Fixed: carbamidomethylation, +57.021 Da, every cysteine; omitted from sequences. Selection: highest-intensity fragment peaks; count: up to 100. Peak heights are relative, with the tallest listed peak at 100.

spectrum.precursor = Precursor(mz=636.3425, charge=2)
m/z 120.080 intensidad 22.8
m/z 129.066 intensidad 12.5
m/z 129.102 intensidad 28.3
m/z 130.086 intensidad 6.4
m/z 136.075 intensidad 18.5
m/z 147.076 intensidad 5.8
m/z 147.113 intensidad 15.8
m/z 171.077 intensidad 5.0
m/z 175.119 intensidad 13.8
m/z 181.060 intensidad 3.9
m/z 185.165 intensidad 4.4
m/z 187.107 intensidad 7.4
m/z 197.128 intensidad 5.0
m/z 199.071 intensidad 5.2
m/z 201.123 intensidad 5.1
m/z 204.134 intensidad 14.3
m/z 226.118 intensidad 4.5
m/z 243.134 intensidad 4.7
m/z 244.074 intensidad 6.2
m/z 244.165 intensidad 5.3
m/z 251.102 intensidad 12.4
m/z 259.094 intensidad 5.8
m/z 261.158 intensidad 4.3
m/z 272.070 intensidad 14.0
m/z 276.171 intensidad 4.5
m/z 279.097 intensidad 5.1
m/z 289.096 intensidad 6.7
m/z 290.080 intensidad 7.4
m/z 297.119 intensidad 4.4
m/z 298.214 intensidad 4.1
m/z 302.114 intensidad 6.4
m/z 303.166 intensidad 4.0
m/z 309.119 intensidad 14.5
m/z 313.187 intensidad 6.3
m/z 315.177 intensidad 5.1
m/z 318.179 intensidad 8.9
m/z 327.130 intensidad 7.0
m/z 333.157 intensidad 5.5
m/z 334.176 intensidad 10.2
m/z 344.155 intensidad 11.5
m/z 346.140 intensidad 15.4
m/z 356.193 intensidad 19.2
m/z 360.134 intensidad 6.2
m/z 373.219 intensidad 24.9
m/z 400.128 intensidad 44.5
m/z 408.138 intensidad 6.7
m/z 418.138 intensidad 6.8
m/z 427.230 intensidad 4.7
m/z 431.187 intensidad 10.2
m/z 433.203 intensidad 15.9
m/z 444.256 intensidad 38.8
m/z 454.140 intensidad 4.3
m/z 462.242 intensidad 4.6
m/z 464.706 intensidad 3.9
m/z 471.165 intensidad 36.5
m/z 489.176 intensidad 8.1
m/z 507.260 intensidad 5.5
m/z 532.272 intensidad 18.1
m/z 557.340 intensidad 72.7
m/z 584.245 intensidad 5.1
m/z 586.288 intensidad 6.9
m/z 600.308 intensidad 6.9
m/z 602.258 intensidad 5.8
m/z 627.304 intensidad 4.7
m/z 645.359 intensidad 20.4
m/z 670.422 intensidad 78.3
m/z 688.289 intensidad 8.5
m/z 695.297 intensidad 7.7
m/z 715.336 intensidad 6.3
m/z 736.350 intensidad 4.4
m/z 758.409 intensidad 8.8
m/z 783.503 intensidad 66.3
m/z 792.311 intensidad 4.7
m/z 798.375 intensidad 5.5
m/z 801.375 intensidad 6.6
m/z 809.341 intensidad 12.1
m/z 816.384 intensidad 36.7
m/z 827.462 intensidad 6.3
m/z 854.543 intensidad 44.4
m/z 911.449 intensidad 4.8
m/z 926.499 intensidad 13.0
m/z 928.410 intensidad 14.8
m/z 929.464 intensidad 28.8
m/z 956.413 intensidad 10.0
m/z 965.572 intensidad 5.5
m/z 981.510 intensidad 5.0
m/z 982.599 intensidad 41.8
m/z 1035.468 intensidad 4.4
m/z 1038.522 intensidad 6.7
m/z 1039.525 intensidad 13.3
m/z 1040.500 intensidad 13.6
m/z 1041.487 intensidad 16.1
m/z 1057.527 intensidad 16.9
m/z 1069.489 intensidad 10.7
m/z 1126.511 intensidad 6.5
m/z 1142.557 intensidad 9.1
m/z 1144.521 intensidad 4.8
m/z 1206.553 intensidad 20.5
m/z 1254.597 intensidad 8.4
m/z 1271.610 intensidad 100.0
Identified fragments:
y1 +R	175.119
y3 +PT	373.219
y4 +A	444.256
y5 +L	557.340
y6 +I	670.422
y7 +L	783.503
y8 +A	854.543
y9 +Q	982.599
b2 +EC	290.080
b3 +Q	418.138
b4 +A	489.176
b5 +L	602.258
b6 +I	715.336
y3-NH3	356.193
y4-NH3	427.230
y9-NH3	965.572
b2-H2O	272.070
b3-H2O	400.128
b4-H2O	471.165
b5-H2O	584.245
internal ALI	298.214
internal QAL	313.187
internal CQA	360.134
Best candidate: ECQALILAPTR
Posterior probability: 99%
Modifications: only the fixed ones | Elemental formula: C54H94N16O17S | Precursor mass error: +0.1 ppm | Bonds covered: 8 of 10 | Observed mass: 1270.670 Da

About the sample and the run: Proteins were subjected to digestion with trypsin. Acquired on Orbitrap Fusion Lumos.